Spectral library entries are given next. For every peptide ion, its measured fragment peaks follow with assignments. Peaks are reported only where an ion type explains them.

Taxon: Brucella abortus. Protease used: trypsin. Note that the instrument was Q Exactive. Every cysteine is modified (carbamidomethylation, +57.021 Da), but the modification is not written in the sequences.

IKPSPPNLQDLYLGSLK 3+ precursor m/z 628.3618
  129.103 | 100 = y1-H2O
  136.076 | 24 = Imm-Y
  260.198 | 4 = y2
  309.156 | 6 = internal-PPN
  347.230 | 10 = y3
  404.251 | 24 = y4
  493.239 | 4 = internal-PSPPN
  517.336 | 23 = y5
  606.323 | 5 = internal-PSPPNL
  680.399 | 35 = y6
  729.408 | 39 = y13++
  734.419 | 26 = b7
  793.477 | 13 = y7
  908.510 | 43 = y8
  1019.546 | 13 = y9-NH3
  1036.570 | 12 = y9
  1090.589 | 4 = b10
  1149.648 | 4 = y10
Estimated probability: 99%